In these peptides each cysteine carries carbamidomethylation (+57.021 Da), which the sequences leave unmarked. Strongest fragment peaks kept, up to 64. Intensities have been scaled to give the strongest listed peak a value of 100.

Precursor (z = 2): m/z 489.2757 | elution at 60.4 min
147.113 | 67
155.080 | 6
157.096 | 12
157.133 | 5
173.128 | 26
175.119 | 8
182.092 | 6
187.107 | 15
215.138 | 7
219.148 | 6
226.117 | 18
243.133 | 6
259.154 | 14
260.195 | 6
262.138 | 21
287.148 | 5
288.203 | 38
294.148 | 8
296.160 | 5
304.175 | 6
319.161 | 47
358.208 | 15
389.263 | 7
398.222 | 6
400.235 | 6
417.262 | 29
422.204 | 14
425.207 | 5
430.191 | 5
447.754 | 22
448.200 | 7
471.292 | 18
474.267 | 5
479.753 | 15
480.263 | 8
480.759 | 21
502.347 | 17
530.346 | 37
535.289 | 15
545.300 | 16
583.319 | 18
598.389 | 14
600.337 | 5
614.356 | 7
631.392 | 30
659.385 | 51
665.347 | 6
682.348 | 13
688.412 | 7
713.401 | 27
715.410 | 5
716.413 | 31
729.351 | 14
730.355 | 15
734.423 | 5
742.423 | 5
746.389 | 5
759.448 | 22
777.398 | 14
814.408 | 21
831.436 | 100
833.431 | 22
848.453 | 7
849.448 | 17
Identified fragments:
| m/z | ion |
|---|---|
| 147.113 | y1 |
| 262.138 | y2 |
| 319.161 | y3 |
| 448.200 | y4 |
| 304.175 | b2 |
| 417.262 | b3 |
| 530.346 | b4 |
| 659.385 | b5 |
| 716.413 | b6 |
| 831.436 | b7 |
| 430.191 | y4-H2O |
| 287.148 | b2-NH3 |
| 400.235 | b3-NH3 |
| 814.408 | b7-NH3 |
| 389.263 | a3 |
| 502.347 | a4 |
| 631.392 | a5 |
| 688.412 | a6 |
| 480.263 | p-H2O(2+) |
| 480.759 | p-NH3(2+) |
| 215.138 | int LE-CO |
| 243.133 | int LE |
Likeliest peptide: RFLLEGDK (99%)
Mods: none; Chemical formula: C44H72N12O13; Calculated monoisotopic mass: 976.5342 Da; Precursor mass error: +2.7 ppm; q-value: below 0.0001; From protein: Translation initiation factor IF-3 (infC, A0A1Z3N990); Protein positions: 104-111; Taxon: Bdellovibrio bacteriovorus

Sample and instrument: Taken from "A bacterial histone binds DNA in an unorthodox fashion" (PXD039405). The enzyme used for digestion was trypsin. The fragmentation method was HCD.